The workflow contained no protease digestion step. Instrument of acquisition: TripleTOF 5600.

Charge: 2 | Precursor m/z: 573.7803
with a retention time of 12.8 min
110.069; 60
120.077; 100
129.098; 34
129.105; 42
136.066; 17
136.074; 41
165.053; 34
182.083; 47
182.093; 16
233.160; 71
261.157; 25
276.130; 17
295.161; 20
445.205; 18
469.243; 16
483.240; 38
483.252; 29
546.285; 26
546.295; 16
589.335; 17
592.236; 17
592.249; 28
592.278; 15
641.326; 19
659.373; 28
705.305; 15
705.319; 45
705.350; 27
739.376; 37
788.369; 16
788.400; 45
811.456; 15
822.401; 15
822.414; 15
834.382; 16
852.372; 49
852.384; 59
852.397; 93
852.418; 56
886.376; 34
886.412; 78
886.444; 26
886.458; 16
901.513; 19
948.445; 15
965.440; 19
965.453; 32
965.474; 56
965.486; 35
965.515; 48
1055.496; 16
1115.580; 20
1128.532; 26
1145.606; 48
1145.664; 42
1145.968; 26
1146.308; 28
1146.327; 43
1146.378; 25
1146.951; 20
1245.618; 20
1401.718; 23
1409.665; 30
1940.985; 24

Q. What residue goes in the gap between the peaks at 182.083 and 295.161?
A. The step is 113.078; leucine or isoleucine (L/I) has residue mass 113.084 and matches it.

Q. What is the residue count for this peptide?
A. 9 residues.

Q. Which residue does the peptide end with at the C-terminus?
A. Y, that is, tyrosine.

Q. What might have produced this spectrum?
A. FLM(ox)KNSDLY, probability 0.99

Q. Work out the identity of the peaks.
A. y_1 +Y = 182.083 | y_2 +L = 295.161 | y_6 = 739.376 | y_7 +M(ox) = 886.412 | b_2 +FL = 261.157 | b_7 = 852.397 | b_8 +L = 965.474 | b_8^2 = 483.240 | y_7-CH4SO = 822.401 | b_7-CH4SO = 788.400 | b_7-H2O = 834.382 | b_8-NH3 = 948.445 | a_1 = 120.077 | a_2 = 233.160 | int(KNSD) = 445.205 | imm(Y) = 136.074

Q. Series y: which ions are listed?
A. y1, y2, y6 and y7.

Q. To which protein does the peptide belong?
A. SHC SH2 domain-binding protein 1 (SHCBP1, Q8NEM2), residues 477 to 485.

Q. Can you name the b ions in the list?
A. b2, b7 and b8.

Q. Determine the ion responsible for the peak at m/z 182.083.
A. The peak at m/z 182.083 is the ion y_1, which here means the last residue (Y), charge 1+.